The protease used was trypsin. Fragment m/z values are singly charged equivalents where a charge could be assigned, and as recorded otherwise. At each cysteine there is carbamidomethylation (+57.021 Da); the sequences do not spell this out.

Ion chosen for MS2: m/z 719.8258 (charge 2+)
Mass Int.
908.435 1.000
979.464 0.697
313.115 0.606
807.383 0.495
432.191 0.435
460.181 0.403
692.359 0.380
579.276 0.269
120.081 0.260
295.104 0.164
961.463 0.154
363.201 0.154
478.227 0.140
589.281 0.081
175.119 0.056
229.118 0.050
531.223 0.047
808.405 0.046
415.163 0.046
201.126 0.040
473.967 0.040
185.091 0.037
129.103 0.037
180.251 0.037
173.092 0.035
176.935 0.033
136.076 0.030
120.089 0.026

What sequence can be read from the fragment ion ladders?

The 2+ precursor at m/z 719.8258 corresponds to a neutral mass of 1437.637 Da.

y series (read from the C-terminus; start 19.018, water plus a proton):
y1 175.119: +156.101 = R
y3 363.201: +188.082 = a gap, perhaps S + T
y4 478.227: +115.026 = D
y5 579.276: +101.049 = T
y6 692.359: +113.083 = L/I
y7 807.383: +115.024 = D
y8 908.435: +101.052 = T
y9 979.464: +71.029 = A
Delta mass, final y ion to intact peptide (MH+): 459.18 = a gap, not read here

b series, reading in from the N-terminus, initial value a proton (1.007):
b(n) 313.115: +312.108 = a gap, not read here
b(n) 460.181: +147.066 = F
b(n) 531.223: +71.042 = A

The steps fix <gap 312.108>FATDLTD<gap 188.082>R, where a mass stands for residues that they leave open. L is written for L/I.

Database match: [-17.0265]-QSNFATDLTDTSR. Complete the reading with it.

The gap of 312.108 is [-17.0265]-QSN, calculated 312.107.
The gap of 188.082 is TS, calculated 188.080.
Whole peptide: calculated 1437.637 Da, measured 1437.637.

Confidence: very strong, 99%
Fragment matches: Imm-F (120.081); int(AT) (173.092); y1 (175.119); int(DL-CO) (201.126); int(DL) (229.118); b3-H2O (295.104); b3 (313.115); y3 (363.201); a4 (432.191); b4 (460.181); y4 (478.227); b5 (531.223); y5 (579.276); y6 (692.359); y7 (807.383); y8 (908.435); y9-H2O (961.463); y9 (979.464)